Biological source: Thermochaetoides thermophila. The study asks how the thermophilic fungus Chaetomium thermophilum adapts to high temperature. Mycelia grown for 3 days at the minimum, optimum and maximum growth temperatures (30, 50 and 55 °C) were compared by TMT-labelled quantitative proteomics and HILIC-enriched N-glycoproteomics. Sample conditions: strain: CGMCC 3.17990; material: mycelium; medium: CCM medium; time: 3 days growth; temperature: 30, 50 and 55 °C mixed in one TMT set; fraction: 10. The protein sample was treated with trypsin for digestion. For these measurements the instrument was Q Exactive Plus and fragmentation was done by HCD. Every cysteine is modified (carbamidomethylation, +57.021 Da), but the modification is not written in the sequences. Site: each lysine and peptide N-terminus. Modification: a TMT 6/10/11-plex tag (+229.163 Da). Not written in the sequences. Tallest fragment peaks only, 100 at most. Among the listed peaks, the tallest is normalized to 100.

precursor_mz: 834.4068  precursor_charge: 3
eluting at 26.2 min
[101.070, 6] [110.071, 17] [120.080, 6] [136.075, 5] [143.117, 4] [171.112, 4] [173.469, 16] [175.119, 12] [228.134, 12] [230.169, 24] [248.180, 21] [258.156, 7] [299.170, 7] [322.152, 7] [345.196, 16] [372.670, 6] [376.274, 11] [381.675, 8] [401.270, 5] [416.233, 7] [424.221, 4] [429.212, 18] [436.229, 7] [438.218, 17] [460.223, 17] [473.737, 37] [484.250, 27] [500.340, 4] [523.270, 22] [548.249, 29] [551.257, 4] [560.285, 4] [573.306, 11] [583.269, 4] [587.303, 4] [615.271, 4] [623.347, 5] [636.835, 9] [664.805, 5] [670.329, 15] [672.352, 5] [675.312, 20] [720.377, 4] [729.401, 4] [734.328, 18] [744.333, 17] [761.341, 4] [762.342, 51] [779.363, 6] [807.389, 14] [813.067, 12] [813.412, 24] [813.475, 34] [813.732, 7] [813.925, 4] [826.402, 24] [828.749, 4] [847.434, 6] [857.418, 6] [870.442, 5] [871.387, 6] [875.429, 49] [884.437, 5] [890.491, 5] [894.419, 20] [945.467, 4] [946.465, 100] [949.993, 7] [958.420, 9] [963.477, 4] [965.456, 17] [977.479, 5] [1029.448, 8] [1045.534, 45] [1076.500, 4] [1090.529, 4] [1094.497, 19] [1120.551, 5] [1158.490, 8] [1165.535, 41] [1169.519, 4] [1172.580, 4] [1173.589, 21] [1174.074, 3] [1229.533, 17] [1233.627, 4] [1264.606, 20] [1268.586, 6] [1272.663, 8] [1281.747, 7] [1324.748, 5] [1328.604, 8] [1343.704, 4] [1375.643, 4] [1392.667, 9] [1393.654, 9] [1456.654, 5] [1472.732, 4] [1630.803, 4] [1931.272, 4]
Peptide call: ADGSDSLAVQVAEASHWPEM(ox)R
Estimated confidence: 90%
PTMs: oxidation on M20; Molecular formula: C103[13C]4H166N29[15N]O37S; Monoisotopic mass: 2500.1855 Da; Cleavages seen: 17 of 20; Neutral mass: 2500.199 Da
Fragment ions:
175.119	y1 +R
322.152	y2 +M(ox)
548.249	y4 +PE
734.328	y5 +W
871.387	y6 +H
958.420	y7 +S
1029.448	y8 +A
1158.490	y9 +E
1229.533	y10 +A
615.271	y10 2+
1328.604	y11 +V
664.805	y11 2+
1456.654	y12 +Q
416.233	b2 +AD
560.285	b4 +GS
675.312	b5 +D
762.342	b6 +S
875.429	b7 +L
946.465	b8 +A
1045.534	b9 +V
1173.589	b10 +Q
1272.663	b11 +V
1343.704	b12 +A
1472.732	b13 +E
1630.803	b15 +AS
884.437	b16 2+ +H
977.479	b17 2+ +W
1090.529	b19 2+ +PE
258.156	y2-CH4SO
484.250	y4-CH4SO
670.329	y5-CH4SO
807.389	y6-CH4SO
894.419	y7-CH4SO
965.456	y8-CH4SO
1094.497	y9-CH4SO
1165.535	y10-CH4SO
583.269	y10-CH4SO 2+
1264.606	y11-CH4SO
1392.667	y12-CH4SO
744.333	b6-H2O
857.418	b7-H2O
847.434	a7
813.067	p-CH4SO 3+
143.117	int(AV-CO)
171.112	int(AV)
228.134	int(VQ)
299.170	int(AVQ)
101.070	imm. Q
110.071	imm. H
230.169	tag ion